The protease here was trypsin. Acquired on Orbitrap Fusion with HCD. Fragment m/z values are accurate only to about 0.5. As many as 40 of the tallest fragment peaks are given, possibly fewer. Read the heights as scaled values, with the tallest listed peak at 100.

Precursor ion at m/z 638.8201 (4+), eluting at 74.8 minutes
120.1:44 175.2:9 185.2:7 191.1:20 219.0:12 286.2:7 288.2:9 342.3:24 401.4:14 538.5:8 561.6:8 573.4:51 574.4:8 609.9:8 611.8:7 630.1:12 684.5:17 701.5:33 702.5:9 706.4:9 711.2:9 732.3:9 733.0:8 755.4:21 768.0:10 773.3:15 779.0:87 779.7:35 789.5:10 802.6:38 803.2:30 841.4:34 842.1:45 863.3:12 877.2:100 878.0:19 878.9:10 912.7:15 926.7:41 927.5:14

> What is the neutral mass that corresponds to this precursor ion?
Applying (m/z − 1.00728) × 4 yields 2551.251 Da.

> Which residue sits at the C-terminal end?
Residue: arginine (R).

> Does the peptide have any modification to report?
No, none to report.

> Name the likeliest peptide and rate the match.
FAAFIDRADREEMEAVQGDLLR [high, 99%]

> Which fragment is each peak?
Imm-F 120.1, y(1) 175.2, a(2) 191.1, b(2) 219.0, y(2) 288.2, y(3) 401.4, b(14)+++ 561.6, y(5) 573.4, y(5) iso1 574.4, y(6)-NH3 684.5, y(6) 701.5, y(6) iso1 702.5, y(18)+++ 706.4, b(12)++ 711.2, y(19)+++ 755.4, b(13)-H2O++ 768.0, y(20)+++ 779.0, y(21)+++ 802.6, b(14)++ 841.4, b(15)++ 877.2, b(16)++ 926.7

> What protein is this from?
Uncharacterized protein (KEC54_26675, A0AAX3WGL8), residues 11 to 32 (shared; other genes: 2).

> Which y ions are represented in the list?
y1, y2, y3, y5, y6, y18, y19, y20 and y21.